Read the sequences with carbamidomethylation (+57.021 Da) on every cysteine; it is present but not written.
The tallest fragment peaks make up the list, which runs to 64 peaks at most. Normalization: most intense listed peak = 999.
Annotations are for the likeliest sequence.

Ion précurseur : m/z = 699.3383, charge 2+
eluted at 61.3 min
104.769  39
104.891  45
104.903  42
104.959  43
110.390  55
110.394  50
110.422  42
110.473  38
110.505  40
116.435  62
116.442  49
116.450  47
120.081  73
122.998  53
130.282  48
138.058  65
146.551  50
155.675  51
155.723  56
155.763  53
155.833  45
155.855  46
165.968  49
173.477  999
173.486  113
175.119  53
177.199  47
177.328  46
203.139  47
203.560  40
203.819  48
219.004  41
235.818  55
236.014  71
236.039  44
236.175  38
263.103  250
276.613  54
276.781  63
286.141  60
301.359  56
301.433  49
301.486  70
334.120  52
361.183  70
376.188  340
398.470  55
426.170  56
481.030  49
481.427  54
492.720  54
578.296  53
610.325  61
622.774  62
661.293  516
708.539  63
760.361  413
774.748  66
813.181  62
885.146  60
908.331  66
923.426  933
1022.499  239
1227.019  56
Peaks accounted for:
- imm. F, 120.081
- y_1, 175.119
- b_2, 263.103
- y_3, 361.183
- b_3, 376.188
- y_6, 661.293
- y_7, 760.361
- y_8, 923.426
- y_9, 1022.499
Rank 1: FDLVYVGQDGER
Conf.: very strong, 99%
Mods: none; Formula: C62H92N16O21; Monoisotopic mass: 1396.6623 Da; Error: -0.2 ppm; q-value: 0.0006; From protein: Threonine--tRNA ligase (thrS, Q728R5); Protein positions: 491-502; Order not fixed by the main ion series: F1-D2, G7-D9, G10-E11

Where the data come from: Derived from Nitratidesulfovibrio vulgaris str. Hildenborough. Sample conditions: strain: Hildenborough DSM 644; material: whole cell pellet; treatment: no sulfamethoxazole; dose: 0 µM; medium: hydrogen, acetate, sulfate; time: day 31, late stationary phase; extract: tryptic digest of crude extract. Cleavage enzyme: trypsin. Fragmentation: HCD; instrument: Orbitrap Fusion.